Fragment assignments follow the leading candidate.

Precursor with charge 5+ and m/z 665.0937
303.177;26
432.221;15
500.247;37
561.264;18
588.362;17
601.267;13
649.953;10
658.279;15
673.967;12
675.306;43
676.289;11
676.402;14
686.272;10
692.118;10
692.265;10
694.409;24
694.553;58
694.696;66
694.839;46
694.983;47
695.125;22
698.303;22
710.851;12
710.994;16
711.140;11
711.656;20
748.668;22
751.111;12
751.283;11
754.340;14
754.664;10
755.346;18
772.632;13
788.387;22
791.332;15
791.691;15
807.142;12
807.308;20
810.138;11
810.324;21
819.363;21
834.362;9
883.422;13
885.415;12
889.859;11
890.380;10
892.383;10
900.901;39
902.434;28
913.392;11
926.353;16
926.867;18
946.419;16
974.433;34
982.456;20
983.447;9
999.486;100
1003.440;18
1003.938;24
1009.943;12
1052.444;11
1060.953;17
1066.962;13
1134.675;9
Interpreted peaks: 303.177 y2+ +QR, 432.221 y3+ +E, 561.264 y4+ +E, 675.306 y5+ +N, 788.387 y6+ +L, 902.434 y7+ +N, 999.486 y8+ +P, 500.247 y8++, 819.363 y13++, 900.901 y14++ +Y, 974.433 y15++ +F, 1009.943 y16++ +A, 1066.962 y17++ +N, 658.279 y5-NH3+, 885.415 y7-NH3+, 982.456 y8-NH3+, 892.383 y14-NH3++, 834.362 b14-NH3++
Possible identities: {"ADNNFNKEQQNAFYEILNMPNLNEEQR with a calcium ion in place of two protons (+37.947 Da); the site is not settled": 0.90}
Protein: Immunoglobulin G-binding protein A (spa, P38507) | Position in protein: 154-180

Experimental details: organism=Mus musculus. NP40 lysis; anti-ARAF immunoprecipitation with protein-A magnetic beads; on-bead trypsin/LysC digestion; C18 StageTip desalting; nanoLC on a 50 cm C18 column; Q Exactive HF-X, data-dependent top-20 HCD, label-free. Experimental condition: strain: NRAS-mutated mouse melanoma cells; material: cultured melanoma cells; medium: HAM F-12 with 10% fetal bovine serum; extract: anti-ARAF immunoprecipitation, on-bead tryptic digest. The protease here was trypsin. These are HCD spectra acquired on Q Exactive HF-X.